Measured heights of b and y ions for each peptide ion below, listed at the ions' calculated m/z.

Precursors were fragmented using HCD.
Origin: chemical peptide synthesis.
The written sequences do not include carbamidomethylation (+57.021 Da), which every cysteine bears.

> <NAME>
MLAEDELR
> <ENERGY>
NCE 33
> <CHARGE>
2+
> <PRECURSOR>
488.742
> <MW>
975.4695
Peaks
175.119 <19%> = y1
245.132 <16%> = b2
288.203 <17%> = y2
316.169 <3%> = b3
417.246 <15%> = y3
423.222 <1%> = y7²⁺
532.273 <15%> = y4
661.315 <20%> = y5
732.352 <100%> = y6
845.436 <27%> = y7

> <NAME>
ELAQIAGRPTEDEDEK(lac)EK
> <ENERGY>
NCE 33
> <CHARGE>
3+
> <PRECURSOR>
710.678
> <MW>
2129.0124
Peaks
147.113 <28%> = y1
243.134 <19%> = b2
276.155 <9%> = y2
476.271 <10%> = y3
605.314 <7%> = y4
752.842 <34%> = y12²⁺
763.360 <7%> = b14²⁺
788.360 <100%> = y13²⁺
844.902 <54%> = y14²⁺
849.384 <18%> = y6
908.932 <12%> = y15²⁺
944.450 <45%> = y16²⁺
1291.554 <10%> = y10

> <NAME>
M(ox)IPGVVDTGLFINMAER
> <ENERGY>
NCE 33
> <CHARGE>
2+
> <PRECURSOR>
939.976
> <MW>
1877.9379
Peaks
175.119 <30%> = y1
261.127 <19%> = b2
304.162 <4%> = y2
358.180 <4%> = b3
375.199 <9%> = y3
415.201 <4%> = b4
506.239 <6%> = y4
514.269 <6%> = b5
613.338 <5%> = b6
620.282 <33%> = y5
733.366 <19%> = y6
809.917 <41%> = y15²⁺
829.412 <4%> = b8
880.435 <39%> = y7
993.519 <17%> = y8
1050.540 <60%> = y9
1151.588 <80%> = y10
1266.615 <99%> = y11
1365.683 <82%> = y12
1464.752 <12%> = y13
1521.773 <19%> = y14
1618.826 <100%> = y15

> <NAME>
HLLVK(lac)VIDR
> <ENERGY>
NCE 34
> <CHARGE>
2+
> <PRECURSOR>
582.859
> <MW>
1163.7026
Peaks
175.119 <35%> = y1
251.150 <54%> = b2
290.146 <3%> = y2
364.234 <7%> = b3
401.245 <1%> = y6²⁺
403.230 <3%> = y3
463.303 <4%> = b4
502.298 <6%> = y4
663.419 <3%> = b5
702.414 <16%> = y5
762.487 <2%> = b6
801.483 <31%> = y6
914.567 <100%> = y7
990.598 <1%> = b8
1027.651 <38%> = y8

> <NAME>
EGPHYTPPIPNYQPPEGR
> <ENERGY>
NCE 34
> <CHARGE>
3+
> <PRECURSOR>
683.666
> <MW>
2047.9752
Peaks
175.119 <10%> = y1
181.095 <4%> = y3²⁺
187.071 <2%> = b2
229.622 <1%> = y4²⁺
232.140 <10%> = y2
278.148 <9%> = y5²⁺
284.124 <1%> = b3
361.183 <1%> = y3
391.677 <16%> = b7²⁺
421.183 <3%> = b4
440.203 <9%> = b8²⁺
458.236 <14%> = y4
529.257 <10%> = y9²⁺
555.289 <100%> = y5
584.246 <10%> = b5
685.294 <33%> = b6
782.347 <6%> = b7
846.410 <22%> = y7
879.400 <1%> = b8
883.436 <5%> = y15²⁺
960.453 <18%> = y8
992.484 <27%> = b9
1057.506 <56%> = y9
1203.579 <1%> = b11

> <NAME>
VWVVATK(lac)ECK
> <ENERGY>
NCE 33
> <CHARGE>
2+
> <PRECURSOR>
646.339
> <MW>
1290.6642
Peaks
147.113 <12%> = y1
286.155 <100%> = b2
385.223 <22%> = b3
1145.566 <3%> = b9